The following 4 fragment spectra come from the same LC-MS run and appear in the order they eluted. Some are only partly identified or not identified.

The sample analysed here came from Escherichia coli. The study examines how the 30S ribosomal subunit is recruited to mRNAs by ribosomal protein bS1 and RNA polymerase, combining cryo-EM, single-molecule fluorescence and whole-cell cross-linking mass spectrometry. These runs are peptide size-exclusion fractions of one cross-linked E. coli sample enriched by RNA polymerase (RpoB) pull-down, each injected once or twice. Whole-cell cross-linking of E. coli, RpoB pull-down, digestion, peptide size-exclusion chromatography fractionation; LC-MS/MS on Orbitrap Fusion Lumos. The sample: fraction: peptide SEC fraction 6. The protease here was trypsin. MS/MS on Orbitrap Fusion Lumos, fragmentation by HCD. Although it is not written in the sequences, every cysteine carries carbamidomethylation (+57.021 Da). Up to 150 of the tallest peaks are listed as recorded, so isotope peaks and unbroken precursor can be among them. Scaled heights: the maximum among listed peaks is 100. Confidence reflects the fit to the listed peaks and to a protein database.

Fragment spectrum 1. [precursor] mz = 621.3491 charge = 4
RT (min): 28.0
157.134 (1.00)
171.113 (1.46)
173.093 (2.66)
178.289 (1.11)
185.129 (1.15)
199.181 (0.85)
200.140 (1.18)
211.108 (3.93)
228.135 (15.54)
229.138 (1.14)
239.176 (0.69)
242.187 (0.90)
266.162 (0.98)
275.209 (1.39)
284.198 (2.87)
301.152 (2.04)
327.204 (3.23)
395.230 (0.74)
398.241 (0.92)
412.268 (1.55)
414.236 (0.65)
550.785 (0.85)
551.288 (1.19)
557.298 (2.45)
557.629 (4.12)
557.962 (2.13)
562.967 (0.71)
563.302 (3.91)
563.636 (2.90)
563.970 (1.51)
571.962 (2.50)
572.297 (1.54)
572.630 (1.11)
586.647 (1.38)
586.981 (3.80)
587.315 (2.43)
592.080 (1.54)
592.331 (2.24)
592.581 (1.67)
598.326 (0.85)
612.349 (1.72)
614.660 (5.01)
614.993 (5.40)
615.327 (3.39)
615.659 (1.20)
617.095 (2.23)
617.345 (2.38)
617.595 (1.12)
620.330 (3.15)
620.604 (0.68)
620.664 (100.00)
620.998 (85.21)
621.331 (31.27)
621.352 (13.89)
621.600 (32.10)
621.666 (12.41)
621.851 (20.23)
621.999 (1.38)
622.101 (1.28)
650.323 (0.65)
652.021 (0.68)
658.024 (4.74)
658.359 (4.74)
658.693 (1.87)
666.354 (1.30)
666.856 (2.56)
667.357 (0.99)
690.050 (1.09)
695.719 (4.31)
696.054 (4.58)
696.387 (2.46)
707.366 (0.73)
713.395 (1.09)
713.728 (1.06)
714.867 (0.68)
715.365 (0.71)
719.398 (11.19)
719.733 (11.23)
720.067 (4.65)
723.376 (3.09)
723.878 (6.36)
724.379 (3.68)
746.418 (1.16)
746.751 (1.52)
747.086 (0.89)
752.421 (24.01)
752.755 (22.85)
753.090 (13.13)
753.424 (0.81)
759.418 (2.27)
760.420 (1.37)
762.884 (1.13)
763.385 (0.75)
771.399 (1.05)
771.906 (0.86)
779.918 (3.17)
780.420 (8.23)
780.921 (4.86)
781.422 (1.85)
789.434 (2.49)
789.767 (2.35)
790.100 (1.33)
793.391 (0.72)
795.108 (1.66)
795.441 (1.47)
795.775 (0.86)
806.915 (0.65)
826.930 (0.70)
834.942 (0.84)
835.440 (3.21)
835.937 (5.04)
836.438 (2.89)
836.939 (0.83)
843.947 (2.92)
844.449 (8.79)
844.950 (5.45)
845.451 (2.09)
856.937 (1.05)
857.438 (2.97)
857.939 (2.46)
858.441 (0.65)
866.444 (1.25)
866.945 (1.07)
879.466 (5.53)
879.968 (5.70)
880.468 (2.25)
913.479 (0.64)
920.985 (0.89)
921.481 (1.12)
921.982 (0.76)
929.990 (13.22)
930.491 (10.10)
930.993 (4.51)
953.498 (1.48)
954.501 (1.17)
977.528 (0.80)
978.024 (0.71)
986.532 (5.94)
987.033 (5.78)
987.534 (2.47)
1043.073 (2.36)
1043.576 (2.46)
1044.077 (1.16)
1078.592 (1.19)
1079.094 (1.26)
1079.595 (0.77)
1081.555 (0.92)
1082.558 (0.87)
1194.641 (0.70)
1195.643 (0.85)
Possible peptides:
  VQVALLTAQINHLQGHFAEHKK, 0.99
What each peak is:
- 275.209: y2
- 412.268: y3
- 612.349: y5
- 759.418: y6
- 953.498: y8
- 1081.555: y9
- 1194.641: y10
- 666.354: y11²⁺
- 723.376: y12²⁺
- 779.918: y13²⁺
- 843.947: y14²⁺
- 562.967: y14³⁺
- 879.466: y15²⁺
- 586.647: y15³⁺
- 929.990: y16²⁺
- 986.532: y17²⁺
- 658.024: y17³⁺
- 1043.073: y18²⁺
- 695.719: y18³⁺
- 1078.592: y19²⁺
- 719.398: y19³⁺
- 752.421: y20³⁺
- 795.108: y21³⁺
- 228.135: b2
- 327.204: b3
- 398.241: b4
- 714.867: y12-NH3²⁺
- 771.399: y13-NH3²⁺
- 834.942: y14-H2O²⁺
- 835.440: y14-NH3²⁺
- 920.985: y16-H2O²⁺
- 921.481: y16-NH3²⁺
- 977.528: y17-H2O²⁺
- 211.108: b2-NH3
- 200.140: a2
- 617.095: prec-NH3⁴⁺
- 621.352: prec⁴⁺
- 157.134: internal-AL-CO
- 171.113: internal-VA
- 173.093: internal-TA
- 185.129: internal-AL
- 266.162: internal-HK
- 284.198: internal-VAL
- 301.152: internal-TAQ
- 414.236: internal-LTAQ
- 229.138: b2 isotope
- 617.345: prec-NH3⁴⁺ isotope
- 617.595: prec-NH3⁴⁺ 2nd isotope
- 621.600: prec⁴⁺ isotope
- 621.851: prec⁴⁺ 2nd isotope
- 622.101: prec⁴⁺ 3rd isotope
- 658.359: y17³⁺ isotope
- 658.693: y17³⁺ 2nd isotope
- 696.054: y18³⁺ isotope
- 696.387: y18³⁺ 2nd isotope
- 715.365: y12-NH3²⁺ isotope
- 719.733: y19³⁺ isotope
- 720.067: y19³⁺ 2nd isotope
- 752.755: y20³⁺ isotope
- 753.090: y20³⁺ 2nd isotope
- 753.424: y20³⁺ 3rd isotope
- 760.420: y6 isotope
- 771.906: y13-NH3²⁺ isotope
- 795.441: y21³⁺ isotope
- 795.775: y21³⁺ 2nd isotope
- 835.937: y14-NH3²⁺ isotope
- 836.438: y14-NH3²⁺ 2nd isotope
- 836.939: y14-NH3²⁺ 3rd isotope
- 879.968: y15²⁺ isotope
- 880.468: y15²⁺ 2nd isotope
- 921.982: y16-NH3²⁺ isotope
- 930.491: y16²⁺ isotope
- 930.993: y16²⁺ 2nd isotope
- 954.501: y8 isotope
- 978.024: y17-H2O²⁺ isotope
- 987.033: y17²⁺ isotope
- 987.534: y17²⁺ 2nd isotope
- 1043.576: y18²⁺ isotope
- 1044.077: y18²⁺ 2nd isotope
- 1079.094: y19²⁺ isotope
- 1079.595: y19²⁺ 2nd isotope
- 1082.558: y9 isotope
- 1195.643: y10 isotope

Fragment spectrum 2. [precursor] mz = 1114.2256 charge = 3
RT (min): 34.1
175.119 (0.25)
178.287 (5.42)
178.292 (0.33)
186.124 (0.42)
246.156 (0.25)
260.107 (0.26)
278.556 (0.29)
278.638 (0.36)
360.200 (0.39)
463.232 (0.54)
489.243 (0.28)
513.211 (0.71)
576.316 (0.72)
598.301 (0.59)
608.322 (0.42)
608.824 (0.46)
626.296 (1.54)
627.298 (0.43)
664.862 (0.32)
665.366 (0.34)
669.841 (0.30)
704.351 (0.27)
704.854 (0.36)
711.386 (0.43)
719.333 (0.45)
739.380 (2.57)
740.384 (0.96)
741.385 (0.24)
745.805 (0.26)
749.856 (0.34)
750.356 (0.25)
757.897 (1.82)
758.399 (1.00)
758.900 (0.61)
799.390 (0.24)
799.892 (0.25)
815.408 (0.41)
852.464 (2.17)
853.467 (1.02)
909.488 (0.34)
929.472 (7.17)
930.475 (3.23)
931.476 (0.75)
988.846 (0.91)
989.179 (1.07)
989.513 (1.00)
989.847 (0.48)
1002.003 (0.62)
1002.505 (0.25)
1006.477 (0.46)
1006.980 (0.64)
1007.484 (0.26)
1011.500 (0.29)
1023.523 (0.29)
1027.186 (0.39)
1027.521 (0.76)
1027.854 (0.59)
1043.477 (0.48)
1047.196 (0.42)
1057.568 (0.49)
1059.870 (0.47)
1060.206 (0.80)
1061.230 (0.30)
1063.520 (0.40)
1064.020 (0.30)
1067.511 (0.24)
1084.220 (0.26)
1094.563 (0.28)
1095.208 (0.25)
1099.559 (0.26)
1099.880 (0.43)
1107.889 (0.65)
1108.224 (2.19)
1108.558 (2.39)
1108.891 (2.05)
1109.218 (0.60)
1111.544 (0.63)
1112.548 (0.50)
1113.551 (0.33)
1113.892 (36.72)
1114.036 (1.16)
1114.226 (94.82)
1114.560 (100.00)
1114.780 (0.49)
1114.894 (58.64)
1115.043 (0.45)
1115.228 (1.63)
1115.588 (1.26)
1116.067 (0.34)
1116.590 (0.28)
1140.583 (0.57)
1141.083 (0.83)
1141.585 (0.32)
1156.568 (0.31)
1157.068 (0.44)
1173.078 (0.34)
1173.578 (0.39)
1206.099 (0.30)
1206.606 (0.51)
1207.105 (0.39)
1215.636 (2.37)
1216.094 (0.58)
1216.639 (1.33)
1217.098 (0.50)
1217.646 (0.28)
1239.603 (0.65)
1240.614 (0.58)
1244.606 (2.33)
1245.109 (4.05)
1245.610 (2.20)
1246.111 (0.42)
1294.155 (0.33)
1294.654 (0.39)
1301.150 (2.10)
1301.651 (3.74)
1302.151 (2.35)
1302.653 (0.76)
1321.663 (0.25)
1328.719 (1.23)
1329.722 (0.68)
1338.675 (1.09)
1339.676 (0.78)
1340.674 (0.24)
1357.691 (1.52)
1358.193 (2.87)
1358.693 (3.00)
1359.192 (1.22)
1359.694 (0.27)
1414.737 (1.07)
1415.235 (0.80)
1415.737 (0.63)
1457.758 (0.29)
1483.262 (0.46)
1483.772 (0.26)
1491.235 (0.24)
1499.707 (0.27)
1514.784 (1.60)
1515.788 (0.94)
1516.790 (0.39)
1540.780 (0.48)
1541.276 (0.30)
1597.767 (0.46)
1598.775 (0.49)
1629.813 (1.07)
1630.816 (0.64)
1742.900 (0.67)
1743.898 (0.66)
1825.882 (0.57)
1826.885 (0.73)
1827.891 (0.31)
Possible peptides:
  YPDHLIIGSDQVCVLDGEITGKPLTEENAR at M+1, 0.90
What each peak is:
- 175.119: y1
- 246.156: y2
- 360.200: y3
- 489.243: y4
- 719.333: y6
- 929.472: y8
- 1057.568: y9
- 1215.636: y11
- 608.322: y11²⁺
- 1328.719: y12
- 664.862: y12²⁺
- 1457.758: y13
- 1514.784: y14
- 757.897: y14²⁺
- 1629.813: y15
- 815.408: y15²⁺
- 1742.900: y16
- 1216.094: y22²⁺
- 1244.606: y23²⁺
- 1301.150: y24²⁺
- 1357.691: y25²⁺
- 988.846: y27³⁺
- 1027.186: y28³⁺
- 513.211: b4
- 626.296: b5
- 739.380: b6
- 852.464: b7
- 909.488: b8
- 1111.544: b10
- 1239.603: b11
- 1338.675: b12
- 669.841: b12²⁺
- 749.856: b13²⁺
- 1597.767: b14
- 799.390: b14²⁺
- 1825.882: b16
- 1006.477: b18²⁺
- 1206.099: b22²⁺
- 598.301: a5
- 711.386: a6
- 1107.889: prec-H2O³⁺
- 1108.224: prec-NH3³⁺
- 1113.892: prec³⁺
- 186.124: internal-GK
- 260.107: internal-VC
- 463.232: internal-PDHL
- 576.316: internal-PDHLI
- 608.824: y11²⁺ isotope
- 627.298: b5 isotope
- 665.366: y12²⁺ isotope
- 740.384: b6 isotope
- 741.385: b6 2nd isotope
- 750.356: b13²⁺ isotope
- 758.399: y14²⁺ isotope
- 758.900: y14²⁺ 2nd isotope
- 799.892: b14²⁺ isotope
- 853.467: b7 isotope
- 930.475: y8 isotope
- 931.476: y8 2nd isotope
- 989.179: y27³⁺ isotope
- 989.513: y27³⁺ 2nd isotope
- 989.847: y27³⁺ 3rd isotope
- 1006.980: b18²⁺ isotope
- 1007.484: b18²⁺ 2nd isotope
- 1027.521: y28³⁺ isotope
- 1027.854: y28³⁺ 2nd isotope
- 1108.558: prec-NH3³⁺ isotope
- 1108.891: prec-NH3³⁺ 2nd isotope
- 1109.218: prec-NH3³⁺ 3rd isotope
- 1112.548: b10 isotope
- 1113.551: b10 2nd isotope
- 1114.226: prec³⁺ isotope
- 1114.560: prec³⁺ 2nd isotope
- 1114.894: prec³⁺ 3rd isotope
- 1206.606: b22²⁺ isotope
- 1207.105: b22²⁺ 2nd isotope
- 1216.639: y11 isotope
- 1217.646: y11 2nd isotope
- 1240.614: b11 isotope
- 1245.109: y23²⁺ isotope
- 1245.610: y23²⁺ 2nd isotope
- 1246.111: y23²⁺ 3rd isotope
- 1301.651: y24²⁺ isotope
- 1302.151: y24²⁺ 2nd isotope
- 1302.653: y24²⁺ 3rd isotope
- 1329.722: y12 isotope
- 1339.676: b12 isotope
- 1340.674: b12 2nd isotope
- 1358.193: y25²⁺ isotope
- 1358.693: y25²⁺ 2nd isotope
- 1359.192: y25²⁺ 3rd isotope
- 1515.788: y14 isotope
- 1516.790: y14 2nd isotope
- 1598.775: b14 isotope
- 1630.816: y15 isotope
- 1743.898: y16 isotope
- 1826.885: b16 isotope
- 1827.891: b16 2nd isotope

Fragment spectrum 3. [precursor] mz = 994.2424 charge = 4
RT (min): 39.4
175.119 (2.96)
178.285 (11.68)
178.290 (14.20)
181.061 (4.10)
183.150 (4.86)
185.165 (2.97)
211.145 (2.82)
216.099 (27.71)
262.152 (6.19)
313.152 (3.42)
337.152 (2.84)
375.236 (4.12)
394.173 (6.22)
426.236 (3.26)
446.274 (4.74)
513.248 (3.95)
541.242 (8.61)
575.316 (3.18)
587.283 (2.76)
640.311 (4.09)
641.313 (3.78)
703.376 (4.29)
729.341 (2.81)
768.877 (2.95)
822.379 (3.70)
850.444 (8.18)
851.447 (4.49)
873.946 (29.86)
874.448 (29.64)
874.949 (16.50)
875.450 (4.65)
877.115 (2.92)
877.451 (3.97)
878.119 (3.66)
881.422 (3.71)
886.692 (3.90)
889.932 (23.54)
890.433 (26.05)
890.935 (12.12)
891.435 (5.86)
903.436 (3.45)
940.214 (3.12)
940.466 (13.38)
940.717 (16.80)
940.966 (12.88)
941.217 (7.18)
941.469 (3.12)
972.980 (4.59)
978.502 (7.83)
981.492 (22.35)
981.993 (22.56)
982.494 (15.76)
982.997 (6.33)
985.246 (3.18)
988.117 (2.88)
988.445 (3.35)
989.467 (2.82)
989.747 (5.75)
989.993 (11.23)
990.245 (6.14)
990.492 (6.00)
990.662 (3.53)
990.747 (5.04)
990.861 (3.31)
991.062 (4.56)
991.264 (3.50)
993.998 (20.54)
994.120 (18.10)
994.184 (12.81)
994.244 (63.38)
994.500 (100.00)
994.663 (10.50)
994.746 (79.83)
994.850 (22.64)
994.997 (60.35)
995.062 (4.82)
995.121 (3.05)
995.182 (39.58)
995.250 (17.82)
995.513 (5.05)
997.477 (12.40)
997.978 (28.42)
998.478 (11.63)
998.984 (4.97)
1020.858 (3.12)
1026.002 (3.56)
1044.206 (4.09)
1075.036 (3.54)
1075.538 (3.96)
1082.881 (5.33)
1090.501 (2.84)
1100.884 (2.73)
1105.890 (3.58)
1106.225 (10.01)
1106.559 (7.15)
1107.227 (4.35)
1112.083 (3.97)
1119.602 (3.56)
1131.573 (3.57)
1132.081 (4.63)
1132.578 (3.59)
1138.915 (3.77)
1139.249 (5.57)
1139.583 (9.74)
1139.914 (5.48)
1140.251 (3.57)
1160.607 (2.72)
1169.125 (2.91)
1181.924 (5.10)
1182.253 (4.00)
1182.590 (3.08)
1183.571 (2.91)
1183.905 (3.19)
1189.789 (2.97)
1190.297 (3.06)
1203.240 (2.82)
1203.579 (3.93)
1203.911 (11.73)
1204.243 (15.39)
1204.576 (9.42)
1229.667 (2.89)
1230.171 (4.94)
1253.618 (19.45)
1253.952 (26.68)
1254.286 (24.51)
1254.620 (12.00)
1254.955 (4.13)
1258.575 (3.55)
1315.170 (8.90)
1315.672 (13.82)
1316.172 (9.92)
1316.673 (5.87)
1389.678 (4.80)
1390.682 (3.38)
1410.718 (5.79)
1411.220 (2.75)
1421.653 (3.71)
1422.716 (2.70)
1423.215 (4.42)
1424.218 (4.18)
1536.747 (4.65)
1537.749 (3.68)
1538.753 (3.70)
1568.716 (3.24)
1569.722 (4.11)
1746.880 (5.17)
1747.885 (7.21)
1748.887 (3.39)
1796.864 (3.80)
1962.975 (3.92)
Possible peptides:
  EPQGFVADATIN[Deamidated]TPNGVLVASGKHEDM[Oxidation]YTAINELINK, 0.25
  EPQGFVADATINTPNGVLVASGKHEDM[Oxidation]YTAINELINK at M+1, 0.15
  EPQGFVADATINTPN[Deamidated]GVLVASGKHEDM[Oxidation]YTAINELINK, 0.05
  something else, 0.55
What each peak is, assuming the first:
- 1569.722: y13
- 989.993: y17²⁺
- 1075.036: y19²⁺
- 1131.573: y20²⁺
- 1315.170: y24²⁺
- 877.115: y24³⁺
- 1044.206: y29³⁺
- 1106.225: y31³⁺
- 1422.716: y12-H2O
- 337.152: b3-H2O
- 394.173: b4-H2O
- 541.242: b5-H2O
- 640.311: b6-H2O
- 1389.678: b27-H2O²⁺
- 989.747: prec-H2O⁴⁺
- 994.244: prec⁴⁺
- 877.451: y24³⁺ isotope
- 990.492: y17²⁺ isotope
- 994.500: prec⁴⁺ isotope
- 994.746: prec⁴⁺ 2nd isotope
- 994.997: prec⁴⁺ 3rd isotope
- 1075.538: y19²⁺ isotope
- 1106.559: y31³⁺ isotope
- 1132.081: y20²⁺ isotope
- 1132.578: y20²⁺ 2nd isotope
- 1315.672: y24²⁺ isotope
- 1316.172: y24²⁺ 2nd isotope
- 1316.673: y24²⁺ 3rd isotope

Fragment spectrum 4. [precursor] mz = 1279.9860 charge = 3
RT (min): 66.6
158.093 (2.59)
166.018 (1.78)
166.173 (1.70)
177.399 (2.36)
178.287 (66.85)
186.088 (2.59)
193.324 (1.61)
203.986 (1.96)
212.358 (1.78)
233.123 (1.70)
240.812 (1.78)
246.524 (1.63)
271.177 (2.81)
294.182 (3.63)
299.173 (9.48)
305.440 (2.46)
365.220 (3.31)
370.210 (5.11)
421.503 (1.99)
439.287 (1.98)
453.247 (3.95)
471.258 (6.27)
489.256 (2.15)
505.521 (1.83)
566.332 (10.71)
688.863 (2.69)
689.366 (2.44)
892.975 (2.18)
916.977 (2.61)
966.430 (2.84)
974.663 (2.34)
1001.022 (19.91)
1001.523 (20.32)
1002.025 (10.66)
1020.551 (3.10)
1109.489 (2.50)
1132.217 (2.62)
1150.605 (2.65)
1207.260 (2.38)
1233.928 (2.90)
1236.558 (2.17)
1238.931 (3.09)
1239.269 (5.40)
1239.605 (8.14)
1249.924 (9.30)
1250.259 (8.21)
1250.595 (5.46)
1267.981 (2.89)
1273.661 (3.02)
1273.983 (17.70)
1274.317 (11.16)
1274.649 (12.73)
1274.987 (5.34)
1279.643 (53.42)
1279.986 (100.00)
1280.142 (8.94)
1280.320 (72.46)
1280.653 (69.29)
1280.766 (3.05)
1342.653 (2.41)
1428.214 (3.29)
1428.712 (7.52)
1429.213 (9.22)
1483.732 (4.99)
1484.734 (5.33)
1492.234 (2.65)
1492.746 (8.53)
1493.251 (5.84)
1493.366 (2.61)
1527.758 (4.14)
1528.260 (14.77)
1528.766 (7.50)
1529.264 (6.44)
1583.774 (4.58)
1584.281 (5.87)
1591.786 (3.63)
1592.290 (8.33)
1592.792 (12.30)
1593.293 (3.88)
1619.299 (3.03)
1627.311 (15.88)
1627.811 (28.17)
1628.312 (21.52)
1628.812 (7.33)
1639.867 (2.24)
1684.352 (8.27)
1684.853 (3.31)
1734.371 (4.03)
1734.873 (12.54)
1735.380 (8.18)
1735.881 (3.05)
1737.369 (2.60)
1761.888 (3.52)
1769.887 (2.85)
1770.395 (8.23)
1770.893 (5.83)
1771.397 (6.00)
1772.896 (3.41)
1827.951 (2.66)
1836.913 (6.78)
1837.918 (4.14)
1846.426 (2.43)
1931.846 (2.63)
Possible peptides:
  NALATIAQAQEESLGDN[Ammonia-loss]KPADDLLNLEGVDRDLAFK, 0.35
  something else, 0.65
What each peak is:
- 294.182: y2
- 365.220: y3
- 1020.551: y9
- 688.863: y12²⁺
- 916.977: y16²⁺
- 1001.022: y18²⁺
- 1428.712: y26²⁺
- 1492.746: y27²⁺
- 1528.260: y28²⁺
- 1592.290: y29²⁺
- 1684.352: y31²⁺
- 1734.873: y32²⁺
- 1770.395: y33²⁺
- 186.088: b2
- 299.173: b3
- 370.210: b4
- 471.258: b5
- 1737.369: b33²⁺
- 1772.896: b34²⁺
- 1846.426: b35²⁺
- 1483.732: y27-H2O²⁺
- 1583.774: y29-NH3²⁺
- 1619.299: y30-NH3²⁺
- 1761.888: y33-NH3²⁺
- 453.247: b5-H2O
- 566.332: b6-H2O
- 158.093: a2
- 271.177: a3
- 1273.983: prec-H2O³⁺
- 1279.986: prec³⁺
- 689.366: y12²⁺ isotope
- 1001.523: y18²⁺ isotope
- 1002.025: y18²⁺ 2nd isotope
- 1274.317: prec-H2O³⁺ isotope
- 1274.649: prec-H2O³⁺ 2nd isotope
- 1274.987: prec-H2O³⁺ 3rd isotope
- 1280.320: prec³⁺ isotope
- 1280.653: prec³⁺ 2nd isotope
- 1429.213: y26²⁺ isotope
- 1493.251: y27²⁺ isotope
- 1528.766: y28²⁺ isotope
- 1529.264: y28²⁺ 2nd isotope
- 1584.281: y29-NH3²⁺ isotope
- 1592.792: y29²⁺ isotope
- 1593.293: y29²⁺ 2nd isotope
- 1684.853: y31²⁺ isotope
- 1735.380: y32²⁺ isotope
- 1735.881: y32²⁺ 2nd isotope
- 1770.893: y33²⁺ isotope
- 1771.397: y33²⁺ 2nd isotope